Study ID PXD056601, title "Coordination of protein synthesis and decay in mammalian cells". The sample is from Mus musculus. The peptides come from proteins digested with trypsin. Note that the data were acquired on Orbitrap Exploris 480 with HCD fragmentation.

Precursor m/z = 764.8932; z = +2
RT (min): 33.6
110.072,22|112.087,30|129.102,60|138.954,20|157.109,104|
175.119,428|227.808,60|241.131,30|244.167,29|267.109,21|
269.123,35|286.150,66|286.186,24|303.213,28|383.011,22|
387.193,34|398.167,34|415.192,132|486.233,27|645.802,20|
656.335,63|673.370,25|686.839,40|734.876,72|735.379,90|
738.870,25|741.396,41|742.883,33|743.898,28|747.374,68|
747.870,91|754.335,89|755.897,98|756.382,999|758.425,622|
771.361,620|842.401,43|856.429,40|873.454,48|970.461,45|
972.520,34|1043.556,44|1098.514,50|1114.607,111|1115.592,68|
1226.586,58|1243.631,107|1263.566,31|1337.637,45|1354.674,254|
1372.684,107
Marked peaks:
112.087  imm(R-NH3)
157.109  y1-H2O
175.119  y1
269.123  b2-NH3
286.150  b2
286.186  y2-NH3
303.213  y2
387.193  a3
398.167  b3-NH3
415.192  b3
486.233  b4
656.335  b6
686.839  y12(2+)
741.396  y6-NH3
754.335  b7-NH3
755.897  parent-H2O(2+)
756.382  parent-NH3(2+)
758.425  y6
771.361  b7
842.401  b8
856.429  y7-NH3
873.454  y7
970.461  b9
972.520  y8
1043.556  y9
1098.514  b10
1114.607  y10
1226.586  b11
1243.631  y11
1337.637  b12-NH3
1354.674  b12
1372.684  y12
Top hit: REEAAVDAQQQKR
ID confidence: 0.99
Modified residues: none
Chemical formula: C61H105N23O23
Calculated monoisotopic mass: 1527.7754 Da
Precursor error: -2.3 ppm
Explained intensity: 85%
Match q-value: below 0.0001
Neutral mass: 1527.772 Da
Stretches of unproven order: none